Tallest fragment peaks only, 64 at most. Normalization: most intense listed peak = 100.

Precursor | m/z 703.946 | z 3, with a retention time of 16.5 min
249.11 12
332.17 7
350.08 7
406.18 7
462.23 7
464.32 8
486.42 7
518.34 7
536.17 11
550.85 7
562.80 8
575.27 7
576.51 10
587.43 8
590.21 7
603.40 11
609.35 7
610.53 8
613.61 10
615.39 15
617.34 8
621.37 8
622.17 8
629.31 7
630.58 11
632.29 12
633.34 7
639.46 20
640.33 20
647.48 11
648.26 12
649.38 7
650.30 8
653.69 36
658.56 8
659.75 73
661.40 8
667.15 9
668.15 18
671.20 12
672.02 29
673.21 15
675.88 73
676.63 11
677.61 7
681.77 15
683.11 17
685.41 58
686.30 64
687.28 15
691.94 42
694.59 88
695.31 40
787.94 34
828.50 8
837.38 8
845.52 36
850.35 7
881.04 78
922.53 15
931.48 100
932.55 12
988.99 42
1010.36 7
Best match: FSHVDSPNSEC(cam)KGEDATDD (confidence 99%)
Formula: C84H124N24O38S
Matched intensity: 44%
Termini: one end was not made by the enzyme
Order not fixed by the main ion series: F1-P7, G13-E14
Labelled peaks: 249.11: y2; 350.08: y3; 536.17: y5; 850.35: y8; 1010.36: y9; 613.61: y11++; 671.20: y12++; 486.42: b9++; 550.85: b10++; 630.58: b11++; 694.59: b12++; 787.94: b14++; 845.52: b15++; 881.04: b16++; 931.48: b17++; 988.99: b18++; 659.75: b18+++; 332.17: y3-H2O; 922.53: b17-H2O++

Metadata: Experimental condition: run type: standard; material: synthetic tryptic peptide pool. Acquisition details: instrument Orbitrap Fusion ETD, fragmentation CID. Fragment tolerance: 0.5 m/z. Sample: chemically synthesised peptides.